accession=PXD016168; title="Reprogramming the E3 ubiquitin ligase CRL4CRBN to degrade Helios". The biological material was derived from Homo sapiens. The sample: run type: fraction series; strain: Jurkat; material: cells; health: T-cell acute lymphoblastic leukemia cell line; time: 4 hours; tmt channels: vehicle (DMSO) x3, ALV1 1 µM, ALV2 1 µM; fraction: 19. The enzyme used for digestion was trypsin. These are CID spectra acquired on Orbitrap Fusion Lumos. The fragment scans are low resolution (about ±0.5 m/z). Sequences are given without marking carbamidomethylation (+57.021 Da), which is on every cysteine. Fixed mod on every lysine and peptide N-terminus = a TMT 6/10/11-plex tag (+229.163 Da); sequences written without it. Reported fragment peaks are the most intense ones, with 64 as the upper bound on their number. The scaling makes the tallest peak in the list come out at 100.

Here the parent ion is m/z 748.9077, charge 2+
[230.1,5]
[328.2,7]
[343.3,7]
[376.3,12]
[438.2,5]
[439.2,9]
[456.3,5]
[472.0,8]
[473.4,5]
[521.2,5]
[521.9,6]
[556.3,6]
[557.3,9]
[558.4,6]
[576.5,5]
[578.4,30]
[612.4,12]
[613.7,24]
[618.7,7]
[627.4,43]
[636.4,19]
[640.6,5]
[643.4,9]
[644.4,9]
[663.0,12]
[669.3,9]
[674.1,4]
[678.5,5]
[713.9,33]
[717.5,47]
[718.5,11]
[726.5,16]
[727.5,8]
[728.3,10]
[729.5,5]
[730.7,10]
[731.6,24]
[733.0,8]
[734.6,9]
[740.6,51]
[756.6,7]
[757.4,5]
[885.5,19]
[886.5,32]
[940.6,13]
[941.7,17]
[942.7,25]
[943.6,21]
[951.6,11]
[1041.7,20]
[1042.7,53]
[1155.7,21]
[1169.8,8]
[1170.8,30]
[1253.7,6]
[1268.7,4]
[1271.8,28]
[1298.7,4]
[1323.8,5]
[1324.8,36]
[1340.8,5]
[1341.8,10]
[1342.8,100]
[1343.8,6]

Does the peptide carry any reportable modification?
No, nothing to report.

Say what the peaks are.
328.2 (y3 +TAH) | 456.3 (y4 +Q) | 612.4 (y6 +GV) | 343.3 (b1 +I) | 643.4 (b3 +WN) | 756.6 (b4 +L) | 885.5 (b5 +E) | 942.7 (b6 +G) | 1041.7 (b7 +V) | 1169.8 (b8 +Q) | 1341.8 (b10 +TA) | 438.2 (y4-H2O) | 439.2 (y4-NH3) | 1253.7 (b9-NH3) | 1323.8 (b10-H2O) | 1324.8 (b10-NH3)

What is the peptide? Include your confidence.
* IWNLEGVQTAH (confident)

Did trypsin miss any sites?
None were missed.

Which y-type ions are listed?
y3, y4 and y6.

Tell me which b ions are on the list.
b1, b3, b4, b5, b6, b7, b8 and b10.